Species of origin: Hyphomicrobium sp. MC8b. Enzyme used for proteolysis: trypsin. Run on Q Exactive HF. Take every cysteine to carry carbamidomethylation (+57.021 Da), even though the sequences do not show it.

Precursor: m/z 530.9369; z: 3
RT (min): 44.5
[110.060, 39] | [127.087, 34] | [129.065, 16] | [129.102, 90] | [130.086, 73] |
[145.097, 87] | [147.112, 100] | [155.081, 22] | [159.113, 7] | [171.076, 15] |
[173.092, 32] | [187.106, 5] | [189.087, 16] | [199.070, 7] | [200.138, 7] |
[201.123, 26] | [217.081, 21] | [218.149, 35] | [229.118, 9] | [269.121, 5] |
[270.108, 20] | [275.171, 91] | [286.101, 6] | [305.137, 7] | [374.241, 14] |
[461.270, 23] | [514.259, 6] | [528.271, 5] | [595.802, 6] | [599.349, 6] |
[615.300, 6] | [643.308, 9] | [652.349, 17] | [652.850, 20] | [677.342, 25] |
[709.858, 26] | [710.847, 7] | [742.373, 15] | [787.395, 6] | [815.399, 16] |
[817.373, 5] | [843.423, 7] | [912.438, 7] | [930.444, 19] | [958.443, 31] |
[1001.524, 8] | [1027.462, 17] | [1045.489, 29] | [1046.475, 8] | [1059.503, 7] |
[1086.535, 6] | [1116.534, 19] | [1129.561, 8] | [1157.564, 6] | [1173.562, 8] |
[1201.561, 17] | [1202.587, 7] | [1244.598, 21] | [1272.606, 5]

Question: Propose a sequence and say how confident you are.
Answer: ATDLEREVSESVGAK
Estimated confidence: very high, 99%
Next best: -

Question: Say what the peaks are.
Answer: 129.065 [internal GA]; 129.102 [y1-18]; 130.086 [y1-17]; 145.097 [a2]; 147.112 [y1]; 155.081 [b2-18]; 159.113 [internal VS-28]; 173.092 [b2]; 187.106 [internal VS]; 189.087 [internal TD-28]; 199.070 [internal TD-18]; 200.138 [y2-18]; 201.123 [y2-17]; 217.081 [internal TD]; 218.149 [y2]; 229.118 [internal DL]; 270.108 [b3-18]; 275.171 [y3]; 374.241 [y4]; 461.270 [y5]; 514.259 [internal DLER]; 595.802 [y11(2+)]; 652.349 [y12(2+)]; 652.850 [y12(2+) isotope]; 677.342 [y7]; 709.858 [y13(2+)]; 1173.562 [y11-17]

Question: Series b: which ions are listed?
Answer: b2.

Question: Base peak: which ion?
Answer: m/z 147.112 is labelled y1, which refers to the last residue (K), charge 1+.

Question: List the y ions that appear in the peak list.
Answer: y1, y2, y3, y4, y5, y7, y11, y12 and y13.

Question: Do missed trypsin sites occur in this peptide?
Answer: The missed-cleavage count is 1, with no cut after R6.